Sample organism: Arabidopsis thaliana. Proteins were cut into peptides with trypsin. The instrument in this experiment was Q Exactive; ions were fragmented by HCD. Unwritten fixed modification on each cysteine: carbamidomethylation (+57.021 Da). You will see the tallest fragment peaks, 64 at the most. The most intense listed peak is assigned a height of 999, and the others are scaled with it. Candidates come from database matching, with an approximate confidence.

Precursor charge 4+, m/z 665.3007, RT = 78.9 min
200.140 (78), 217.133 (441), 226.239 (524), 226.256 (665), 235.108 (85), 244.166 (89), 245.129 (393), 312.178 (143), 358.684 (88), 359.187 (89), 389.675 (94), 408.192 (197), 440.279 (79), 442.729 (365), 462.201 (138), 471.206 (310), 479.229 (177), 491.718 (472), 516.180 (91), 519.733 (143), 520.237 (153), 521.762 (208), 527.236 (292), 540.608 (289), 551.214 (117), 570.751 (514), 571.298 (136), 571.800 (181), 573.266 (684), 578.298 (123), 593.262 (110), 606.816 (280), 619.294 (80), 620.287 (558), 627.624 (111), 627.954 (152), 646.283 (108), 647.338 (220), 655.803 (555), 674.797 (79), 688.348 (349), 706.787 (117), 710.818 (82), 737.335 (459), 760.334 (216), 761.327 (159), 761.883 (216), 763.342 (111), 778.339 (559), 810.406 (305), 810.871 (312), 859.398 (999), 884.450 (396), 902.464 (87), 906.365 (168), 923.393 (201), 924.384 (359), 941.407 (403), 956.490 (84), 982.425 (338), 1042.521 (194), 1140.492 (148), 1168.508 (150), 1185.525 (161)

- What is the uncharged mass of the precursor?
  2657.174 Da. Working: subtract the proton mass 1.00728 from the m/z, then multiply by 4.

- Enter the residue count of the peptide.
  It contains 23 residues.

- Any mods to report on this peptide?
  Yes. Mods: oxidation on M3 and phosphorylation on S18.

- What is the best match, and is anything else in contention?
  1. QSM(ox)TSLNYPFYAVSAPAS(ph)PTHHR (confidence 99%)

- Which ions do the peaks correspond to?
  internal-PF-CO = 217.13, internal-YA = 235.11, internal-PF = 245.13, y2+ = 312.18, y6-H3PO4++ = 358.68, internal-YPF = 408.19, y8-H3PO4++ = 442.73, internal-PFYA = 479.23, y8++ = 491.72, y10-H3PO4++ = 521.76, y9++ = 527.24, b5+ = 551.21, y10++ = 570.75, y11-H3PO4++ = 571.30, y11-H3PO4++ isotope = 571.80, y15+++ = 573.27, internal-PFYAV = 578.30, y12-H3PO4++ = 606.82, y11++ = 620.29, y16+++ = 627.62, y16+++ isotope = 627.95, b6-H2O+ = 646.28, y5+ = 647.34, y12++ = 655.80, y13-H3PO4++ = 688.35, y13++ = 737.34, b7-H2O+ = 760.33, y14-H3PO4++ = 761.88, b7+ = 778.34, y15-H3PO4++ = 810.41, y14++ = 810.87, y15++ = 859.40, y8-H3PO4+ = 884.45, b8-H2O+ = 923.39, b8-NH3+ = 924.38, b8+ = 941.41, y8+ = 982.43, y10-H3PO4+ = 1042.52, y10+ = 1140.49, b10-NH3+ = 1168.51, b10+ = 1185.53

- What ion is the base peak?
  At m/z 859.398 the ion is y15++, which denotes the last 15 residues (PFYAVSAPASPTHHR), charge 2+.

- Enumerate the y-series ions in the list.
  y2, y5, y8, y9, y10, y11, y12, y13, y14, y15 and y16.

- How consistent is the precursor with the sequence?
  The calculated m/z is 665.3006, so the error is +0.1 ppm.

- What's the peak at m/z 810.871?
  It is y14++ at m/z 810.871: the last 14 residues (FYAVSAPASPTHHR), charge 2+.